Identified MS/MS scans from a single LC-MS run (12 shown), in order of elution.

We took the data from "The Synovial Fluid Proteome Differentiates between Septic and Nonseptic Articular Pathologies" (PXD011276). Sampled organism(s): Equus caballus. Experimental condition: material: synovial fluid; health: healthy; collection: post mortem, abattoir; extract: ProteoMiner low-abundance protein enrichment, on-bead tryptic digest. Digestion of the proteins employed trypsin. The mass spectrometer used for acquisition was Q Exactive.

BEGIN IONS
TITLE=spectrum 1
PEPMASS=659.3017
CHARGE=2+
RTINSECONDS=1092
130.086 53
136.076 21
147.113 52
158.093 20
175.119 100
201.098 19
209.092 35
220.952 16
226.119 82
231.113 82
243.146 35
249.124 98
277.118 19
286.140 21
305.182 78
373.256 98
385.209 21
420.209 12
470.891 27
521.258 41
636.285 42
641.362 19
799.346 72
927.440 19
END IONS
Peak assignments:
y1 +K: 147.113
y3 +GT: 305.182
y4 +D: 420.209
y5 +T: 521.258
y6 +D: 636.285
y7 +Y: 799.346
y8 +K: 927.440
b2 +EF: 277.118
y1-NH3: 130.086
a2: 249.124
NK internal: 243.146
imm(Y): 136.076
Peptide call: EFNKYDTDGTK (near certain, 99%)
Chemical formula: C57H84N14O22 | Calculated mass: 1316.5885 Da | Mass error: +0.3 ppm | Stretches of unproven order: E1-F2, G9-T10

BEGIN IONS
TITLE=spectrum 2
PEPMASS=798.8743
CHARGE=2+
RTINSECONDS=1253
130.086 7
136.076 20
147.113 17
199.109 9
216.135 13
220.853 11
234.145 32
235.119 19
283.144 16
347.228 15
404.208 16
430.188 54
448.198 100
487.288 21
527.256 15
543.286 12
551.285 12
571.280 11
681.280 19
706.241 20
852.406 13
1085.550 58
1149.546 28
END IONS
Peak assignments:
y1 +K: 147.113
y2 +S: 234.145
y3 +L: 347.228
y5 +GM[+15.9949]: 551.285
y10: 1149.546
b3 +FYH: 448.198
y1-NH3: 130.086
y2-H2O: 216.135
y5-CH4SO: 487.288
y10-CH4SO: 1085.550
b3-H2O: 430.188
a2: 283.144
HP internal: 235.119
imm(Y): 136.076
Peptide call: FYHPEKEDGM[+15.9949]LSK (very likely, 90%)
Chemical formula: C71H105N17O23S | Calculated mass: 1595.7290 Da | Mass error: +3.2 ppm | Stretches of unproven order: F1-H3, P4-D8, G9-M10

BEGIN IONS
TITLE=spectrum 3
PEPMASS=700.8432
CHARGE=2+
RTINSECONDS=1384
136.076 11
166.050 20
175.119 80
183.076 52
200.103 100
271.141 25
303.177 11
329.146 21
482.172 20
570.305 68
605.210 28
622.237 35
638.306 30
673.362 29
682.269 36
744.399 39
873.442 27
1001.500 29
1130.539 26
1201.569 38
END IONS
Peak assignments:
y1 +R: 175.119
y2 +Q: 303.177
y5 +QEL: 673.362
y6 +A: 744.399
y7 +E: 873.442
y8 +Q: 1001.500
y9 +E: 1130.539
y10 +A: 1201.569
b2 +AQ: 200.103
b3 +A: 271.141
b2-NH3: 183.076
QAE internal: 329.146
Peptide call: AQAEQEAQELQR (near certain, 99%)
Chemical formula: C56H93N19O23 | Calculated mass: 1399.6692 Da | Mass error: +1.9 ppm | Stretches of unproven order: A1-Q2, Q8-L10

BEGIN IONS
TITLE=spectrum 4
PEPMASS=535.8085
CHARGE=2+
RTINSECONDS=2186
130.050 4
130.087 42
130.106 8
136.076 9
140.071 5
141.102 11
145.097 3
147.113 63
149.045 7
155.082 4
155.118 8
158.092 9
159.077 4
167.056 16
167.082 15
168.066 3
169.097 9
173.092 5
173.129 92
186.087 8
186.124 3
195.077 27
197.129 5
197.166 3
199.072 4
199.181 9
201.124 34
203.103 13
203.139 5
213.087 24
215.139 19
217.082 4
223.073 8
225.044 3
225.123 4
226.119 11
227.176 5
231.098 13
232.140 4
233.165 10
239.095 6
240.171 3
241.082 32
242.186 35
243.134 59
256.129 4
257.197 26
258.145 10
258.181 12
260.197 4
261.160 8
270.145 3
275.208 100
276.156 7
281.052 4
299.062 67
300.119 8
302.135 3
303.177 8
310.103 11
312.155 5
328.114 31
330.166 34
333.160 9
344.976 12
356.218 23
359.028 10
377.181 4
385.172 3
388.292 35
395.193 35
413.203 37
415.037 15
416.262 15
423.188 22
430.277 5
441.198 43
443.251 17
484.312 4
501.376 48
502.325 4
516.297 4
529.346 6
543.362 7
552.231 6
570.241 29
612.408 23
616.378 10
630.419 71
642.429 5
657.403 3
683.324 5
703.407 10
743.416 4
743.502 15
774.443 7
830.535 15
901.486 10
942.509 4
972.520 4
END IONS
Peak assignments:
y1 +K: 147.113
y2 +K: 275.208
y3 +I: 388.292
y4 +L: 501.376
y5 +E: 630.419
y6 +L: 743.502
y7 +S: 830.535
b2 +[-17.0265]-QE: 241.082
b3 +S: 328.114
b4 +L: 441.198
b5 +E: 570.241
b6 +L: 683.324
y1-NH3: 130.087
y2-H2O: 257.197
y2-NH3: 258.181
y5-H2O: 612.408
b2-H2O: 223.073
b3-H2O: 310.103
b4-H2O: 423.188
b5-H2O: 552.231
a2: 213.087
a3: 300.119
a4: 413.203
SL-CO internal: 173.129
ES-H2O internal: 199.072
LI-CO internal: 199.181
SL internal: 201.124
LE-CO internal: 215.139
ES internal: 217.082
LE-H2O internal: 225.123
LI internal: 227.176
IK internal: 242.186
LE internal: 243.134
ESL-H2O internal: 312.155
ESL internal: 330.166
LEL internal: 356.218
SLEL internal: 443.251
ELIK internal: 484.312
Peptide call: [-17.0265]-QESLELIKK (near certain, 99%)
Chemical formula: C48H83N11O16 | Calculated mass: 1069.6019 Da | Mass error: +0.5 ppm | Stretches of unproven order: Q1-E2

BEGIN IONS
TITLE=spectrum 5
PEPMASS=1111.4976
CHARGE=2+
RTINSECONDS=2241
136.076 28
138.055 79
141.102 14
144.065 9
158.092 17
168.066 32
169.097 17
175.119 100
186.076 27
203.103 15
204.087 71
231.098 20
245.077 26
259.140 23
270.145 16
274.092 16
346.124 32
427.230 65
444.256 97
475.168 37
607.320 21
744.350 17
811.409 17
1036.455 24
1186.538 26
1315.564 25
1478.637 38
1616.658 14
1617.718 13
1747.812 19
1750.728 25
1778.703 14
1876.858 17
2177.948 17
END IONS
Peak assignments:
y1 +R: 175.119
y4 +PAT: 444.256
y5 +Y: 607.320
y7 +GF: 811.409
y10 +C[+57.0215]TN: 1186.538
y11 +E: 1315.564
y12 +Y: 1478.637
y14 +IR: 1747.812
y15 +E: 1876.858
b2 +TE: 231.098
b3 +D: 346.124
b4 +E: 475.168
b6 +IR: 744.350
b8 +YE: 1036.455
b14: 1778.703
y1-NH3: 158.092
y2-NH3: 259.140
y4-NH3: 427.230
y13-NH3: 1617.718
a2: 203.103
a14: 1750.728
PA-CO internal: 141.102
PA internal: 169.097
ED internal: 245.077
PAT internal: 270.145
imm(Y): 136.076
Peptide call: TEDEIRYEC[+57.0215]TNGFYPATR (near certain, 99%)
Chemical formula: C95H140N26O34S | Calculated mass: 2220.9746 Da | Mass error: +2.7 ppm | Stretches of unproven order: T1-E2, I5-R6, C9-N11, G12-F13, P15-T17

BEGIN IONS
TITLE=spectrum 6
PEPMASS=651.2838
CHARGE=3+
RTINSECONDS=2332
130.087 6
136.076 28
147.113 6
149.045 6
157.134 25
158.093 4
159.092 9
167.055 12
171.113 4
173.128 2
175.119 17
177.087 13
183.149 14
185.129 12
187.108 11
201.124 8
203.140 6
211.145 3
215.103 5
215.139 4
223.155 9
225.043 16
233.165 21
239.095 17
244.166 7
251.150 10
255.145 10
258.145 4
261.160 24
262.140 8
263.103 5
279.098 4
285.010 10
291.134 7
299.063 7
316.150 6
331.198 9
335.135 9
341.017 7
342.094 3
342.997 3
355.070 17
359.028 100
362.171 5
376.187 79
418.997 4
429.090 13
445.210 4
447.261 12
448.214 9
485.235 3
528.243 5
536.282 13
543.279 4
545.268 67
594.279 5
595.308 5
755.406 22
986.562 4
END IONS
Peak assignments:
y1 +R: 175.119
y4 +GSE: 448.214
y5 +P: 545.268
y7 +PI: 755.406
b2 +AI: 185.129
y1-NH3: 158.093
y5-NH3: 528.243
a2: 157.134
imm(Y): 136.076
Peptide call: AIEDDC[+57.0215]SQYDPIPGSER (very likely, 90%)
Chemical formula: C80H122N22O33S | Calculated mass: 1950.8265 Da | Mass error: +1.6 ppm | Stretches of unproven order: A1-I2, E3-D10, P11-I12, G14-E16

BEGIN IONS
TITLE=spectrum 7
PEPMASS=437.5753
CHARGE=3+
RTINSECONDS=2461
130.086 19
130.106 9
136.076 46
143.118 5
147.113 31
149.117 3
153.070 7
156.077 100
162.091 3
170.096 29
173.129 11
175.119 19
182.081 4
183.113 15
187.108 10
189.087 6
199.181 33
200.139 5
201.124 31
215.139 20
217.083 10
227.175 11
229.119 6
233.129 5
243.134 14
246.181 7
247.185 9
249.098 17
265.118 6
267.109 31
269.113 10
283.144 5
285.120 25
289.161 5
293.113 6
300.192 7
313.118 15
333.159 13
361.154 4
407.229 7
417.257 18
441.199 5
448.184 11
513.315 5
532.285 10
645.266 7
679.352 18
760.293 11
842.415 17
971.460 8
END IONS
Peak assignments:
y1 +R: 175.119
y2 +N: 289.161
y3 +K: 417.257
y4 +D: 532.285
y5 +F: 679.352
y6 +Y: 842.415
y7 +E: 971.460
b2 +IL: 227.175
a2: 199.181
imm(Y): 136.076
Peptide call: ILLEYFDKNR (near certain, 99%)
Chemical formula: C61H95N15O17 | Calculated mass: 1309.7030 Da | Mass error: +0.8 ppm | Stretches of unproven order: none

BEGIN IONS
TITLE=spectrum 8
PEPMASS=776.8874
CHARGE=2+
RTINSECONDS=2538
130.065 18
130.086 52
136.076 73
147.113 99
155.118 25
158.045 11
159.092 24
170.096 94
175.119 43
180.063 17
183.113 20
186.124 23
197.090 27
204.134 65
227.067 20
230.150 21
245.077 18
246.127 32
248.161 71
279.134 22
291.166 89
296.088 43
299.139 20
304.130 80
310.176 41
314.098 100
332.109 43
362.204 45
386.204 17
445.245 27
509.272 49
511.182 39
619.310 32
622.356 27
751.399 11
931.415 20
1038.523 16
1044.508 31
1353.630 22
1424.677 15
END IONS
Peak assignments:
y1 +K: 147.113
y2 +G: 204.134
y3 +S: 291.166
y4 +A: 362.204
y5 +F: 509.272
y6 +L: 622.356
y7 +E: 751.399
y9 +TW: 1038.523
y12 +ADE: 1353.630
y13 +A: 1424.677
b4: 386.204
b8: 931.415
b9 +L: 1044.508
y1-NH3: 130.086
y2-H2O: 186.124
b2-NH3: 183.113
imm(W): 159.092
Peptide call: KAADETWELFASGK (near certain, 99%)
Chemical formula: C70H105N17O23 | Calculated mass: 1551.7569 Da | Mass error: +2.1 ppm | Stretches of unproven order: A3-D4, T6-W7

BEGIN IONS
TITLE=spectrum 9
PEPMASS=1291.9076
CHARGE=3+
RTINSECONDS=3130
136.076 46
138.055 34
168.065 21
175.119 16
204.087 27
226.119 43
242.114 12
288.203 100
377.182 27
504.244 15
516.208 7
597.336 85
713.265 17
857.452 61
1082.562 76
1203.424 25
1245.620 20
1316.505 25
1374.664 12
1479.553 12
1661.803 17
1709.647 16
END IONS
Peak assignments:
y1 +R: 175.119
y2 +L: 288.203
y5 +PPD: 597.336
y7 +PY: 857.452
y9 +PQ: 1082.562
y10 +Y: 1245.620
y11 +E: 1374.664
y14 +SSL: 1661.803
b6: 713.265
b10: 1203.424
b11 +L: 1316.505
b12 +Y: 1479.553
b14 +TE: 1709.647
PQ internal: 226.119
PSG internal: 242.114
PSGYV internal: 504.244
imm(Y): 136.076
Peptide call: HSC[+57.0215]QAEC[+57.0215]SNELYTEPSGYVSSLEYPQPYPPDLR (very likely, 90%)
Chemical formula: C168H245N43O59S2 | Calculated mass: 3872.6934 Da | Mass error: +1.9 ppm | Stretches of unproven order: H1-E6, C7-E10, T13-E14, P15-V19, S20-L22, P25-Q26, P27-Y28, P29-D31

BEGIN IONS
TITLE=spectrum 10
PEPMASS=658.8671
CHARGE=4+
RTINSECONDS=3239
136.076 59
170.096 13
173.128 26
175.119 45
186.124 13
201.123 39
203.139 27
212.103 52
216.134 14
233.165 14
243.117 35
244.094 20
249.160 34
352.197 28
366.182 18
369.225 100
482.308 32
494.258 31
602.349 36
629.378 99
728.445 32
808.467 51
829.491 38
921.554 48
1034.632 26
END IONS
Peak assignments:
y1 +R: 175.119
y3 +PP: 369.225
y4 +I: 482.308
y5 +F: 629.378
y6 +V: 728.445
y7 +T: 829.491
b7: 808.467
b8 +L: 921.554
b9 +I: 1034.632
y3-NH3: 352.197
a2: 201.123
PN internal: 212.103
QD internal: 244.094
Peptide call: VEVRPQVLIQDESPNVTVFIPPR (very likely, 90%)
Chemical formula: C119H194N32O35 | Calculated mass: 2631.4384 Da | Mass error: +0.3 ppm | Stretches of unproven order: V1-V7, Q10-V16

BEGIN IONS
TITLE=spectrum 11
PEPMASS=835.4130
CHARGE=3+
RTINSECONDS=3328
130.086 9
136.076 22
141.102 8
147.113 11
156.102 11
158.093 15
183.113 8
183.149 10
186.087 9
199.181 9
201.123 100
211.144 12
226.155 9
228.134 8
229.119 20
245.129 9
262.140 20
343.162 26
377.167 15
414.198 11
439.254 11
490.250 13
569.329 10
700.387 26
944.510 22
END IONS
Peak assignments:
y1 +K: 147.113
y2 +D: 262.140
y3 +D: 377.167
y4 +I: 490.250
y6 +PI: 700.387
y8 +PF: 944.510
b2 +DI: 229.119
b3 +N: 343.162
b4 +A: 414.198
y1-NH3: 130.086
a2: 201.123
NA-CO internal: 158.093
LP-CO internal: 183.149
NA internal: 186.087
LP internal: 211.144
PK internal: 226.155
IN internal: 228.134
PF internal: 245.129
PIID internal: 439.254
PKETL internal: 569.329
imm(Y): 136.076
Peptide call: DINAYNGDEPKETLPFPIIDDK (very likely, 90%)
Chemical formula: C112H170N26O39 | Calculated mass: 2503.2118 Da | Mass error: +2.1 ppm | Stretches of unproven order: D1-I2, Y5-L14, P15-F16, P17-I18

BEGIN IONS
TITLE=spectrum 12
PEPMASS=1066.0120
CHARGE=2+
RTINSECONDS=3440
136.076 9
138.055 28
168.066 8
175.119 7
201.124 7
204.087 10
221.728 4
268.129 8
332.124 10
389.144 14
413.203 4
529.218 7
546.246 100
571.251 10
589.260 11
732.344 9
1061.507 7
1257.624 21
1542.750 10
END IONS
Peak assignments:
y1 +R: 175.119
y4 +PC[+57.0215]N: 546.246
y6 +SV: 732.344
y9 +SEL: 1061.507
y11 +PV: 1257.624
y14 +PST: 1542.750
b3 +[-17.0265]-QGY: 332.124
b4 +G: 389.144
b6 +LS: 589.260
y4-NH3: 529.218
b6-H2O: 571.251
LS internal: 201.124
PVSE internal: 413.203
imm(Y): 136.076
Peptide call: [-17.0265]-QGYGLSPSTPVSELSVPC[+57.0215]NR (very likely, 90%)
Chemical formula: C91H143N25O32S | Calculated mass: 2130.0052 Da | Mass error: +2.0 ppm | Stretches of unproven order: Q1-Y3, L5-S6, P7-T9, P10-V11, S12-L14, S15-V16, P17-N19